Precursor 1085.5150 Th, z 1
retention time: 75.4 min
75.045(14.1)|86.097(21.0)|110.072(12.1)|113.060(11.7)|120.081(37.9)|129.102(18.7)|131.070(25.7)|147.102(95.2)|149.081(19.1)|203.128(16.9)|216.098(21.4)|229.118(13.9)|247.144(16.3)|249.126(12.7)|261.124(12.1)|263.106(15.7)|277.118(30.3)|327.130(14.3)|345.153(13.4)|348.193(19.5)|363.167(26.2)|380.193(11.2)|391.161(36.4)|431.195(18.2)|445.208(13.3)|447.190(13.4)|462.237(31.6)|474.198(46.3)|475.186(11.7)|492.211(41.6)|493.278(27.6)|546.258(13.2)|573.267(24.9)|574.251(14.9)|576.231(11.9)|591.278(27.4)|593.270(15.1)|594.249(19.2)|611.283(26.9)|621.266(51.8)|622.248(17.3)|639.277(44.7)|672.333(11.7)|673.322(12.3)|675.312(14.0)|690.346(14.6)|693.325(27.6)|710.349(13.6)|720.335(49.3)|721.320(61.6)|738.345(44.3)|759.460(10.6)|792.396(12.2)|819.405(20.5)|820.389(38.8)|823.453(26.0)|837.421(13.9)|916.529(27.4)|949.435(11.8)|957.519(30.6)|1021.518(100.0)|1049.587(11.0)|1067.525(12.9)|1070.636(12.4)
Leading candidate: FENTFVVET 99%
Chemical formula: C50H72N10O17 | Calculated monoisotopic mass: 1084.5077 Da | Cleavages seen: 6 of 8 | Protein's organism: Homo sapiens
Annotation:
  120.081 imm(F)
  249.126 a2
  277.118 b2
  348.193 internal-TFV
  363.167 a3
  391.161 b3
  462.237 internal-NTFV
  474.198 b4-H2O
  475.186 b4-NH3
  492.211 b4
  611.283 a5
  621.266 b5-H2O
  622.248 b5-NH3
  639.277 b5
  710.349 a6
  720.335 b6-H2O
  721.320 b6-NH3
  738.345 b6
  819.405 b7-H2O
  820.389 b7-NH3
  837.421 b7
  949.435 b8-NH3

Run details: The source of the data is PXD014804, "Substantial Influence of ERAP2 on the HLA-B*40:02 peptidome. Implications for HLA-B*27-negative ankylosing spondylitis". Species sampled: Homo sapiens. Proteolytic digestion was not part of the sample preparation. Measured on Q Exactive (HCD).